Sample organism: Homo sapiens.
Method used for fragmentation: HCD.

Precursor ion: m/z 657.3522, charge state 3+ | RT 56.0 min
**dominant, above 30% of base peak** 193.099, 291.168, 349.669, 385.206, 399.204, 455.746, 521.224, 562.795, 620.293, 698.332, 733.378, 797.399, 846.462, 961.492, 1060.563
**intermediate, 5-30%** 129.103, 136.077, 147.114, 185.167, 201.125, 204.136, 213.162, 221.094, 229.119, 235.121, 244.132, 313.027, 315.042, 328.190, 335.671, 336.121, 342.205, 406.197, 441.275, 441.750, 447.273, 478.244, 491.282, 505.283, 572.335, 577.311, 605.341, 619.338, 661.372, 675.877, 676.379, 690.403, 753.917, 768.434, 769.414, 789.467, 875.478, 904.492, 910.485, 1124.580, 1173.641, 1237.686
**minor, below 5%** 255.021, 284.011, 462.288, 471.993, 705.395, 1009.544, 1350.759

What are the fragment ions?
y1 (147.11) | y2 (204.14) | y3 (291.17) | y4 (406.20) | y5 (521.22) | y6 (620.29) | y7 (733.38) | y8 (846.46) | y9 (961.49) | y10 (1060.56) | y11 (1173.64) | y13++ (705.40) | y14++ (753.92) | y16++ (875.48) | b2 (221.09) | b3 (336.12) | b6 (698.33) | b6++ (349.67) | b7 (797.40) | b7++ (399.20) | b8 (910.49) | b8++ (455.75) | b9++ (505.28) | b10 (1124.58) | b10++ (562.80) | b11++ (619.34) | b12 (1350.76) | b12++ (675.88) | y1-H2O (129.10) | a2 (193.10) | int. VL-CO (185.17) | int. DL-CO (201.13) | int. VL (213.16) | int. DL (229.12) | int. PH (235.12) | int. DK (244.13) | int. LVD (328.19) | int. DLL (342.21) | int. LVDL (441.28) | int. PHVL (447.27) | int. KPHV (462.29) | int. DKPH (478.24) | int. PHVLVD (661.37) | immonium Y (136.08) | b12++ isotope (676.38)

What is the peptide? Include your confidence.
1. GYDKPHVLVDLLVDDSGK	99%

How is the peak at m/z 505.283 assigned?
Ion b9++ is the peak at m/z 505.283: the first 9 residues (GYDKPHVLV), charge 2+.

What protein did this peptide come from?
Interferon gamma receptor 1 (IFNGR1, P15260), residues 456 to 473.

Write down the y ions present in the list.
y1, y2, y3, y4, y5, y6, y7, y8, y9, y10, y11, y13, y14 and y16.